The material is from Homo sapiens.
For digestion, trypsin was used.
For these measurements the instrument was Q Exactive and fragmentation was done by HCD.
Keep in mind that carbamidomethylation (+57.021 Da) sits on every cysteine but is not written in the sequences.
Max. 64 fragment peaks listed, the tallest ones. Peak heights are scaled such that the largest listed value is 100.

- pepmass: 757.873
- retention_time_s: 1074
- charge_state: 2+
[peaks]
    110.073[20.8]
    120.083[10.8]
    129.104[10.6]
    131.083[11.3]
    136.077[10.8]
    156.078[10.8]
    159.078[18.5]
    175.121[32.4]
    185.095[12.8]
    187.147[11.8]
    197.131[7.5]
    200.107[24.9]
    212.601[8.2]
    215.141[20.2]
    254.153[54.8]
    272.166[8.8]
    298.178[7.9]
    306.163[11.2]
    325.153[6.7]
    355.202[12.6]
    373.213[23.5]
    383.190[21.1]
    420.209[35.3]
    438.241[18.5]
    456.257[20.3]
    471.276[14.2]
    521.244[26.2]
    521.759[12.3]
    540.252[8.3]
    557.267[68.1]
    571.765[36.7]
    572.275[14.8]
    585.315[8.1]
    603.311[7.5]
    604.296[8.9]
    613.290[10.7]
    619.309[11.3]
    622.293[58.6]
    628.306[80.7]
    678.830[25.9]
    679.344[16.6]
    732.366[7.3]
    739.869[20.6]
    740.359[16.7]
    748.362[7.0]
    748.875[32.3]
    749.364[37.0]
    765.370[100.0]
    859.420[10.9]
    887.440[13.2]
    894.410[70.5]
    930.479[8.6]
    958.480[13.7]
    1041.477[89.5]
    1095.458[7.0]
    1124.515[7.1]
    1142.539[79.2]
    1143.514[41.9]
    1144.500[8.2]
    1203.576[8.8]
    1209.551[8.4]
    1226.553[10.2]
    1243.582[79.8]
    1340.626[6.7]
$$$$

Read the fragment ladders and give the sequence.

For precursor m/z 757.873 and charge 2+: neutral mass 1513.731 Da.

y ladder, read from the C-terminal end, beginning with water plus a proton (19.018):
y1 175.121: +156.103 = R
y2 306.163: +131.042 = M
y3 420.209: +114.046 = N
y4 557.267: +137.058 = H
y5 628.306: +71.039 = A
y6 765.370: +137.064 = H
y7 894.410: +129.040 = E
y8 1041.477: +147.067 = F
y9 1142.539: +101.062 = T
y10 1243.582: +101.043 = T
The whole peptide (MH+) lies 271.16 above the last y ion, matching unidentified residues

b ions in order from the N-terminus, measured from a proton (1.007):
b2 159.078: +158.071 = a gap that could be A + S, or G + T
b3 272.166: +113.088 = L/I
b4 373.213: +101.047 = T
b? 887.440: +514.227 = unidentified residues
b? 958.480: +71.040 = A
b? 1340.626: +382.146 = unidentified residues
From the last b ion to the whole peptide (MH+, less water): 156.10 = R

Together the steps give [158.071]LTTFEHAHNMR, with each open stretch written as its mass. Leu and Ile weigh the same, so both are written L.

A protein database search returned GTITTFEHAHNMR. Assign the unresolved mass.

GT weighs 158.069, for the gap of 158.071.
Calculated mass 1513.710 Da; observed 1513.731 Da.

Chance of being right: 0.99
Interpreted peaks: {"imm(H)": 110.073, "imm(F)": 120.083, "a2": 131.083, "b2": 159.078, "y1": 175.121, "internal TI-CO": 187.147, "internal TI-H2O": 197.131, "internal TI": 215.141, "b3-H2O": 254.153, "b3": 272.166, "y2": 306.163, "b4-H2O": 355.202, "b4": 373.213, "y6++": 383.190, "y3": 420.209, "b5-H2O": 456.257, "y8++": 521.244, "y4": 557.267, "y9++": 571.765, "b6-H2O": 603.311, "y10-H2O++": 613.290, "y10++": 622.293, "y5": 628.306, "y11++": 678.830, "b7-H2O": 732.366, "p-H2O++": 748.875, "p-NH3++": 749.364, "y6": 765.370, "b8": 887.440, "y7": 894.410, "a9": 930.479, "b9": 958.480, "y8": 1041.477, "y9-H2O": 1124.515, "y9": 1142.539, "y10-NH3": 1226.553, "y10": 1243.582, "b12": 1340.626}